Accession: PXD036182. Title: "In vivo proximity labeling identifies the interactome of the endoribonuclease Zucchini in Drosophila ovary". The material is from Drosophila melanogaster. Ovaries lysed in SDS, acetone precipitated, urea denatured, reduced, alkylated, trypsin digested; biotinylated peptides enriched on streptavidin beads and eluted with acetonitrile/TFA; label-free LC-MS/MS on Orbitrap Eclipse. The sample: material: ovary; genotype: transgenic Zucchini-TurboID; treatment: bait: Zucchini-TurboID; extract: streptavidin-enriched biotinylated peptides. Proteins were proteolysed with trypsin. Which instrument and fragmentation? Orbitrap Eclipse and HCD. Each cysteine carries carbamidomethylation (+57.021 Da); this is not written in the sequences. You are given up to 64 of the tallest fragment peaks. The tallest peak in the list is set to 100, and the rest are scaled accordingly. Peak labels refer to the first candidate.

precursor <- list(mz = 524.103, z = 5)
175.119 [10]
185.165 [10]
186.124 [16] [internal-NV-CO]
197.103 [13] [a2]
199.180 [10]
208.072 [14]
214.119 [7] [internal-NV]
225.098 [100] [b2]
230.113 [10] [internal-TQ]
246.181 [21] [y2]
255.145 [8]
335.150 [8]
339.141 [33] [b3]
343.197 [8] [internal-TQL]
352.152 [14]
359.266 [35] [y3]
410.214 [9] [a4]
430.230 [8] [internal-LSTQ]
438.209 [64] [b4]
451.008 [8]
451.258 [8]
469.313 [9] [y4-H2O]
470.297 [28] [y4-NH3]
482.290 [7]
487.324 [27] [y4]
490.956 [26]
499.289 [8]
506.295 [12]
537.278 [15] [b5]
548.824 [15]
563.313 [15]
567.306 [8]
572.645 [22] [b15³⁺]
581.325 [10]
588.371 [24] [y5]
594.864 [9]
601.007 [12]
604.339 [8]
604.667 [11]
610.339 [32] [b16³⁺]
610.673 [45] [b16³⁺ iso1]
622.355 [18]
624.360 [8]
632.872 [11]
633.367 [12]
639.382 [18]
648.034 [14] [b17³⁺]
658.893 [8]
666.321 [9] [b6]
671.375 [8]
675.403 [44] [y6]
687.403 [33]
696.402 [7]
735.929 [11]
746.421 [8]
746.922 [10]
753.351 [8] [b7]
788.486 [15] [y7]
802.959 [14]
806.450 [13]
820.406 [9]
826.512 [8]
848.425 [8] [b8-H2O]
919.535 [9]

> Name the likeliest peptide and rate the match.
SHNVVESLHSKKQQILLSTQLVK [99%]

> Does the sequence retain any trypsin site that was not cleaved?
The number of missed sites is 2: after K11 and K12.

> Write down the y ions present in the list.
y2, y3, y4, y5, y6 and y7.